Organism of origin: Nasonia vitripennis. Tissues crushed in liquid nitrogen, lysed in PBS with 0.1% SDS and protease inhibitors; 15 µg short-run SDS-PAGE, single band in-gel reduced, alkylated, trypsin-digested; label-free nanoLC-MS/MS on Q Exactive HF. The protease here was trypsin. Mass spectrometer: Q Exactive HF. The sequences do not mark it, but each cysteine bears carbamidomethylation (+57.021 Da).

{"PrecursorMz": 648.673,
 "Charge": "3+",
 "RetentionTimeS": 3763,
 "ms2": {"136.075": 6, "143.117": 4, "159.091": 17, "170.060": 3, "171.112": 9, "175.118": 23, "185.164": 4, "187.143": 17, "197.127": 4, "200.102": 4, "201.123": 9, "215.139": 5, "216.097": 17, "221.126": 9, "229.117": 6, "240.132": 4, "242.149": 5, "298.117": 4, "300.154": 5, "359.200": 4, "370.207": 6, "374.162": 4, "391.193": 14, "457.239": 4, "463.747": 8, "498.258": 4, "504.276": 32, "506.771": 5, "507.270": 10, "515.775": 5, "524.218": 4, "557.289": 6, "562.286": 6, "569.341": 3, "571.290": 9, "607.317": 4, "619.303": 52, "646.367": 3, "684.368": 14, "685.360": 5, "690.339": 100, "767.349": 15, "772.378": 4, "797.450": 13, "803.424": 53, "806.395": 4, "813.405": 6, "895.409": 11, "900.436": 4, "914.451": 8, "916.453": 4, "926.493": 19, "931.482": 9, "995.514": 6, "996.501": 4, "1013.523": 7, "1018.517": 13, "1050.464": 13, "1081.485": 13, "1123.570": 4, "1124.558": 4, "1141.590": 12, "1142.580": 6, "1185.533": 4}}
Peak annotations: 175.118: y1, 391.193: y3, 504.276: y4, 619.303: y5, 690.339: y6, 803.424: y7, 931.482: y8, 1018.517: y9, 171.112: b2, 242.149: b3, 370.207: b4, 569.341: b6, 684.368: b7, 797.450: b8, 926.493: b9, 463.747: b9²⁺, 1013.523: b10, 507.270: b10²⁺, 1141.590: b11, 571.290: b11²⁺, 374.162: y3-NH3, 914.451: y8-NH3, 457.239: y8-H2O²⁺, 995.514: b10-H2O, 996.501: b10-NH3, 498.258: b10-H2O²⁺, 1123.570: b11-H2O, 1124.558: b11-NH3, 562.286: b11-H2O²⁺, 143.117: a2, 187.143: internal-IT-CO, 197.127: internal-IT-H2O, 200.102: internal-AQ, 201.123: internal-DL-CO, 215.139: internal-IT, 216.097: internal-SQ, 229.117: internal-DL, 300.154: internal-ADL
Putative peptide: LGAQKADLESQLADITDR
Estimated probability: 99%
Modified residues: none
Chemical formula: C81H138N24O31
Theoretical neutral mass: 1942.9960 Da
Intensity explained: 76%
Cleavages seen: 14 of 17
Residues whose order the peaks leave open: L1-G2, K5-A6, T16-D17